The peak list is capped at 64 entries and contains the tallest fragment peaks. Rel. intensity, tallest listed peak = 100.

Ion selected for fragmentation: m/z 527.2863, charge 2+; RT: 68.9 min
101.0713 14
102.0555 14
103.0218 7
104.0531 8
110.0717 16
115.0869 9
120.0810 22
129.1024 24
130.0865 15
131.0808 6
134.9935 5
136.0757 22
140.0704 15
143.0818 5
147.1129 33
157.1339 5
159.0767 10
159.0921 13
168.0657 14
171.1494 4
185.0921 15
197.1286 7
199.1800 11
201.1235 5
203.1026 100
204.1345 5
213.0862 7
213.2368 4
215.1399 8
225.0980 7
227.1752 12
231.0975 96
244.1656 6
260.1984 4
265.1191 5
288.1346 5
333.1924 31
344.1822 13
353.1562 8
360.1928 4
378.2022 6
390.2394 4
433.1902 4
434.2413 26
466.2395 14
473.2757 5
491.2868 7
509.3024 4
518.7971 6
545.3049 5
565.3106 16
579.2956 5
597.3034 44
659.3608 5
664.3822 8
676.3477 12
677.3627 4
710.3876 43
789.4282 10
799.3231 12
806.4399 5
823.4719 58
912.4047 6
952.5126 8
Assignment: TEIIYTWK
Posterior probability: 99%
Error: +3.6 ppm | Share of listed intensity explained: 66% | Bonds covered: 7 of 7 | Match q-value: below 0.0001 | Neutral mass: 1052.558 Da
Fragment ions: 102.0555 = E immonium | 129.1024 = y1-H2O | 130.0865 = y1-NH3 | 136.0757 = Y immonium | 147.1129 = y1 | 159.0921 = W immonium | 199.1800 = internal-II-CO | 203.1026 = a2 | 213.0862 = b2-H2O | 227.1752 = internal-II | 231.0975 = b2 | 265.1191 = internal-YT | 288.1346 = internal-TW | 333.1924 = y2 | 344.1822 = b3 | 360.1928 = internal-IYT-H2O | 378.2022 = internal-IYT | 390.2394 = internal-IIY | 434.2413 = y3 | 491.2868 = internal-IIYT | 579.2956 = y4-H2O | 597.3034 = y4 | 710.3876 = y5 | 806.4399 = y6-NH3 | 823.4719 = y6 | 952.5126 = y7

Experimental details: Species: Mus musculus. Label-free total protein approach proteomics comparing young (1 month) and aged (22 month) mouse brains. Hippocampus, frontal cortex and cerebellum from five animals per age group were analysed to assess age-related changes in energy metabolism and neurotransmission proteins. Digestion: trypsin. Acquisition: HCD on Q Exactive HF.